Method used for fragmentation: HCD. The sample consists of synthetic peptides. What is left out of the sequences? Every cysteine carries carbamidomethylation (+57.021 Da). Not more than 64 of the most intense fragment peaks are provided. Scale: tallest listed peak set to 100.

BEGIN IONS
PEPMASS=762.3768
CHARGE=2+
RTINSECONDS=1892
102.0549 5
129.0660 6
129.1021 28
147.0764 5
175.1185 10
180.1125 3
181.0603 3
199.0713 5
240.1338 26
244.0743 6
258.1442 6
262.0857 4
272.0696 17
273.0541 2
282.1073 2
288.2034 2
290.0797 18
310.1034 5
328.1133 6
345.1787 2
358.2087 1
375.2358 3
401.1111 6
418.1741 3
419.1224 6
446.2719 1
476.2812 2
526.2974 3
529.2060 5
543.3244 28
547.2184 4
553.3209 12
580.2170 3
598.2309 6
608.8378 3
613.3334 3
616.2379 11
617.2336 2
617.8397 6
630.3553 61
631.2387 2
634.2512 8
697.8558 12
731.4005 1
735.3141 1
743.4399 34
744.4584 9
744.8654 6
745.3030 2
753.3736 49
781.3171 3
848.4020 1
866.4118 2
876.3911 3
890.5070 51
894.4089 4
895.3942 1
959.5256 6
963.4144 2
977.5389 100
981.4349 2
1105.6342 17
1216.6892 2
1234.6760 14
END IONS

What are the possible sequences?
- ECEKSFISPASIR - 99%

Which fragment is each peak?
* 977.5389 = y9
* 630.3553 = y6
* 890.5070 = y8
* 753.3736 = p-H2O^2
* 743.4399 = y7
* 543.3244 = y5
* 240.1338 = int EK-H2O
* 290.0797 = b2
* 272.0696 = b2-H2O
* 1105.6342 = y10
* 1234.6760 = y11
* 553.3209 = y10^2
* 697.8558 = y12^2
* 616.2379 = b5-H2O
* 175.1185 = y1
* 634.2512 = b5
* 419.1224 = b3
* 401.1111 = b3-H2O
* 959.5256 = y9-H2O
* 258.1442 = int EK
* 617.8397 = y11^2
* 102.0549 = a1
* 529.2060 = b4-H2O
* 262.0857 = a2
* 547.2184 = b4
* 894.4089 = b7
* 608.8378 = y11-H2O^2
* 876.3911 = b7-H2O
* 781.3171 = b6
* 613.3334 = y6-NH3
* 375.2358 = y3
* 418.1741 = int CEK
* 526.2974 = y5-NH3
* 866.4118 = a7
* 963.4144 = b8-H2O
* 288.2034 = y2
* 981.4349 = b8
* 345.1787 = int EKS
* 358.2087 = y3-NH3
* 446.2719 = y4

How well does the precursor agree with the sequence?
Since the calculated m/z is 762.3798, the error works out to -3.9 ppm.

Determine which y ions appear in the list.
y1, y2, y3, y4, y5, y6, y7, y8, y9, y10, y11 and y12.